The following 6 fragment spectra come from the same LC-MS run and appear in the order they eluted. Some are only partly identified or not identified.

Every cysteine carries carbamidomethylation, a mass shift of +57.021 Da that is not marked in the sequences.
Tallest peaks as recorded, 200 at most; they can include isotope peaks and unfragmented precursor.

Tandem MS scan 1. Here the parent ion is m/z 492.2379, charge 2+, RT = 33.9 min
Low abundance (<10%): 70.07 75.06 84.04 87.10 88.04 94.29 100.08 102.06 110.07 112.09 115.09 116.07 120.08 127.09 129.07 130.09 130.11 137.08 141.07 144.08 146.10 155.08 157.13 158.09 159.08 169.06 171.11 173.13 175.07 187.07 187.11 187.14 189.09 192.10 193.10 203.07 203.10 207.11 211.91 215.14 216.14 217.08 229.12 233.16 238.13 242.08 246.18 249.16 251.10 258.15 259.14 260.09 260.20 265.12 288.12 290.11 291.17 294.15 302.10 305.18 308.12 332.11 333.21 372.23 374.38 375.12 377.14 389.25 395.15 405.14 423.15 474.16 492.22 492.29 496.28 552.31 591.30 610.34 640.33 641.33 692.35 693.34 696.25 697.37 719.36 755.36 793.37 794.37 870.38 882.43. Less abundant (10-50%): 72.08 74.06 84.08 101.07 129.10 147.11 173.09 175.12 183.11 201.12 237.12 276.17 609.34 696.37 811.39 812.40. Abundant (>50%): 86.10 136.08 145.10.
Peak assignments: 72.08 is imm(V), 84.08 is imm(K-NH3), 86.10 is imm(L/I), 87.10 is imm(L/I) 13C, 88.04 is imm(D), 129.10 is y1-H2O, 130.09 is y1-NH3, 130.11 is y1-H2O 13C, 136.08 is imm(Y), 137.08 is imm(Y) 13C, 147.11 is y1, 201.12 is a2, 229.12 is b2, 242.08 is internal DGS-H2O, 246.18 is y2, 260.09 is internal DGS, 290.11 is internal GSY-H2O, 308.12 is internal GSY, 333.21 is y3, 375.12 is internal DDGS, 395.15 is internal GSYS, 423.15 is internal DGSY, 496.28 is y4, 640.33 is y6, 641.33 is y6 13C, 755.36 is y7, 870.38 is y8
Best candidate: LDDGSYSVK
Match confidence: strong, 95%

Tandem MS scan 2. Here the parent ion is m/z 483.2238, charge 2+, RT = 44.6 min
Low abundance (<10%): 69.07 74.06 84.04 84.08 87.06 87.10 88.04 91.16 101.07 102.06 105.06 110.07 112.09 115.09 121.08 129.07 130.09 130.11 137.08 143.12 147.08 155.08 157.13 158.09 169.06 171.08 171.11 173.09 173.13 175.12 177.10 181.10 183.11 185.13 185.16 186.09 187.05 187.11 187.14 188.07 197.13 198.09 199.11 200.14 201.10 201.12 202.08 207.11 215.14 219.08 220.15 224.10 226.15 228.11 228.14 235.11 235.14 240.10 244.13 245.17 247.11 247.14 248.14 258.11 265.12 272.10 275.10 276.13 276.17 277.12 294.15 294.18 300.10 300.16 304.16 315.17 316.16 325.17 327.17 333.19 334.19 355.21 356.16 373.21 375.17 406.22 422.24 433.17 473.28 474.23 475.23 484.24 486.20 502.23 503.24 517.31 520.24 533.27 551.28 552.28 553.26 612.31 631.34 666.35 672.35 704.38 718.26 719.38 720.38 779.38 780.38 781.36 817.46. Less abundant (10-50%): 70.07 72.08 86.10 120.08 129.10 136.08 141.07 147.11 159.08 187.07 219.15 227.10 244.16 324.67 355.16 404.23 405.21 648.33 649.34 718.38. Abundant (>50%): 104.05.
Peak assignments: nothing assigned
Best candidate: unassigned

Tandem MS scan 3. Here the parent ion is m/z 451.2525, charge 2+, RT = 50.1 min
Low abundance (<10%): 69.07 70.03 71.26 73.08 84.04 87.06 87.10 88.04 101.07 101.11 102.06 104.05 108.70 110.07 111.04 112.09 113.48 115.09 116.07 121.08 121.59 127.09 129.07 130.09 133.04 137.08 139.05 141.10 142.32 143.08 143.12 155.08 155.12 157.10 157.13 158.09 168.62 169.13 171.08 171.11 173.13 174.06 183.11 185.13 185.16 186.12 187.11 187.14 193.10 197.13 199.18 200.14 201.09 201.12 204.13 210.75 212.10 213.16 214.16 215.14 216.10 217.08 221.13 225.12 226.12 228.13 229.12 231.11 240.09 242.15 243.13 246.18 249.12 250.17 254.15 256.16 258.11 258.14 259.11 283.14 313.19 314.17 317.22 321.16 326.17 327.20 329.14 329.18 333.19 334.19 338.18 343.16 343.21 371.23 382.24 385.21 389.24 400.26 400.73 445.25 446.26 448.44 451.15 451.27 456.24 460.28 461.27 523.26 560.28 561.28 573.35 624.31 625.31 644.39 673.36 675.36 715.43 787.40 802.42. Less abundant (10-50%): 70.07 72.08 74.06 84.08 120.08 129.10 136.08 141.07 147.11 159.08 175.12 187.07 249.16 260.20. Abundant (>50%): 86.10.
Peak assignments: 84.04 is imm(E-H2O), 84.08 is imm(K-NH3), 86.10 is imm(L/I), 87.10 is imm(L/I) 13C, 88.04 is imm(D), 101.11 is imm(K), 102.06 is imm(E), 129.10 is y1-H2O, 130.09 is y1-NH3, 147.11 is y1, 159.08 is a2, 187.07 is b2, 240.09 is b3-H2O, 256.16 is internal AAL, 258.11 is b3, 259.11 is b3 13C, 260.20 is y2, 314.17 is internal LAE, 327.20 is internal AALA, 329.14 is b4, 371.23 is y3-H2O, 385.21 is internal ALAE, 389.24 is y3, 460.28 is y4, 573.35 is y5, 644.39 is y6, 715.43 is y7
Best candidate: ADAALAELK
Match confidence: strong, 95%

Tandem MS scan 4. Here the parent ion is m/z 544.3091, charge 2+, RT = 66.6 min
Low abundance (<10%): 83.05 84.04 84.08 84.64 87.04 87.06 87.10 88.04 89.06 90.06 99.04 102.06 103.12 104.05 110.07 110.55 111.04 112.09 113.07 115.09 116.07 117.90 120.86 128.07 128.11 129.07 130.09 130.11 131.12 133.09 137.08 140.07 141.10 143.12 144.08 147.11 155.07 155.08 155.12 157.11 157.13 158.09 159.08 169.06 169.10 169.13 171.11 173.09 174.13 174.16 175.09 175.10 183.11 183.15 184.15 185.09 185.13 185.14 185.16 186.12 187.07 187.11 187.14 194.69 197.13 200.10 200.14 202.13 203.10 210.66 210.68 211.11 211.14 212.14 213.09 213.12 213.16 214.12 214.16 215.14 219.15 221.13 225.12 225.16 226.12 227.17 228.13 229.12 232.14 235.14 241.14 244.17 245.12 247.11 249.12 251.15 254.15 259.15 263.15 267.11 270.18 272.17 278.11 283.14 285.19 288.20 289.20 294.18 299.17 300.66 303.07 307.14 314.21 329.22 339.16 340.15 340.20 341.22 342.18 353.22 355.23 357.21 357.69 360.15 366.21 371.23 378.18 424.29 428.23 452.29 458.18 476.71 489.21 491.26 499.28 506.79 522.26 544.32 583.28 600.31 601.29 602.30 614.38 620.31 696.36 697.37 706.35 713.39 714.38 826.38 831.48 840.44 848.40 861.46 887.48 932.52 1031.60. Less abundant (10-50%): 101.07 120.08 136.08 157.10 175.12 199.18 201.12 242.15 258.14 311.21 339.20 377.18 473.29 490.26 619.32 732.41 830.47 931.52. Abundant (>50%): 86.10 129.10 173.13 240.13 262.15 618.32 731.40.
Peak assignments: 84.04 is imm(Q-NH3), 86.10 is imm(L/I), 87.10 is imm(L/I) 13C, 88.04 is imm(D), 101.07 is imm(Q), 112.09 is imm(R-NH3), 129.10 is a2, 130.11 is a2 13C, 157.10 is b2, 157.11 is y1-H2O, 158.09 is y1-NH3, 173.13 is internal VT-CO, 174.13 is internal VT-CO 13C, 175.12 is y1, 183.11 is internal VT-H2O, 185.16 is internal VL-CO, 201.12 is internal VT, 202.13 is internal VT 13C, 213.16 is internal VL, 214.16 is internal LQ-CO, 229.12 is internal LD, 240.13 is b3-H2O, 241.14 is b3-H2O 13C, 242.15 is internal LQ, 245.12 is y2-NH3, 258.14 is b3, 259.15 is b3 13C, 262.15 is y2, 263.15 is y2 13C, 300.66 is y5-H2O^2, 314.21 is internal TVL, 329.22 is a4, 339.20 is b4-H2O, 340.20 is b4-H2O 13C, 341.22 is internal VLQ, 355.23 is internal LQL, 357.21 is b4, 357.69 is y6-NH3^2, 360.15 is y3-NH3, 366.21 is y6^2, 377.18 is y3, 378.18 is y3 13C, 452.29 is b5-H2O, 490.26 is y4, 491.26 is y4 13C, 506.79 is y9-H2O^2, 600.31 is y5-H2O, 601.29 is y5-NH3, 602.30 is y5-NH3 13C, 618.32 is y5, 619.32 is y5 13C, 713.39 is y6-H2O, 714.38 is y6-NH3, 731.40 is y6, 732.41 is y6 13C, 830.47 is y7, 831.48 is y7 13C, 931.52 is y8, 932.52 is y8 13C
Best candidate: GVTVLQLDSR
Match confidence: very strong, 99%

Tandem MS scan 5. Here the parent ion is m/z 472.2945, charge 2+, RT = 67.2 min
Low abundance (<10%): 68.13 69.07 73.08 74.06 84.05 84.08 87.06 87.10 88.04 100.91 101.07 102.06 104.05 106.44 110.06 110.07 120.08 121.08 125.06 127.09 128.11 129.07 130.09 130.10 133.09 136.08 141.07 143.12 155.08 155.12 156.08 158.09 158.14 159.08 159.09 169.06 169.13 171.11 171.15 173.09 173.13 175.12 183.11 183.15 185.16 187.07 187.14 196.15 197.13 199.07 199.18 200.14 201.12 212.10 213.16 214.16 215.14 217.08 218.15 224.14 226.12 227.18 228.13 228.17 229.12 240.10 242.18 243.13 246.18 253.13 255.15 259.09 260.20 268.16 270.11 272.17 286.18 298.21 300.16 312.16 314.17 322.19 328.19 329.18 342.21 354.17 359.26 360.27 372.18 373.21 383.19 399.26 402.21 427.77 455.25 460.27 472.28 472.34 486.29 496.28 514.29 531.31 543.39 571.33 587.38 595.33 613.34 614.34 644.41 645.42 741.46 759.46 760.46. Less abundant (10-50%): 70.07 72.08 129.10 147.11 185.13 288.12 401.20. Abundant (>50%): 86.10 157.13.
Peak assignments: 72.08 is imm(V), 73.08 is imm(V) 13C, 74.06 is imm(T), 84.08 is imm(K-NH3), 86.10 is imm(L/I), 87.10 is imm(L/I) 13C, 88.04 is imm(D), 129.10 is y1-H2O, 130.09 is y1-NH3, 130.10 is y1-H2O 13C, 147.11 is y1, 155.08 is internal TA-H2O, 157.13 is a2, 158.14 is a2 13C, 173.09 is internal TA, 185.13 is b2, 185.16 is internal LV-CO, 199.07 is internal DT-H2O, 199.18 is internal IL-CO, 201.12 is internal ID-CO, 213.16 is internal LV, 217.08 is internal DT, 227.18 is internal IL, 228.17 is y2-H2O, 229.12 is internal ID, 246.18 is y2, 268.16 is internal TAI-H2O, 270.11 is internal DTA-H2O, 286.18 is internal TAI, 288.12 is internal DTA, 298.21 is internal AIL, 300.16 is b3, 359.26 is y3, 360.27 is y3 13C, 373.21 is a4, 383.19 is b4-H2O, 399.26 is internal TAIL, 401.20 is b4, 402.21 is b4 13C, 427.77 is y8-H2O^2, 543.39 is y5, 759.46 is y7, 760.46 is y7 13C
Best candidate: AIDTAILVK
Match confidence: strong, 90%

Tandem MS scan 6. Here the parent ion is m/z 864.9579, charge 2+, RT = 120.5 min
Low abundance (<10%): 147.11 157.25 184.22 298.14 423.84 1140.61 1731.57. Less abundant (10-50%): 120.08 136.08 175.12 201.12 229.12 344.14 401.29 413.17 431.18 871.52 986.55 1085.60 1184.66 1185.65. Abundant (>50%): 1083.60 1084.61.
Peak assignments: nothing assigned
Best candidate: none found

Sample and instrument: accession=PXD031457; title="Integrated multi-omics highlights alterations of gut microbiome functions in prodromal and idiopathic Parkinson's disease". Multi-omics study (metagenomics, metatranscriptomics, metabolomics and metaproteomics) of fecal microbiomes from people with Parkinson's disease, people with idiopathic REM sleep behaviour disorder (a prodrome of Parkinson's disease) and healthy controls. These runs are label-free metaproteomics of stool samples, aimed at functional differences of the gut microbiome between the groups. Sample conditions: organism: human gut metagenome; material: feces. Digested with trypsin. MS instrument: Q Exactive HF.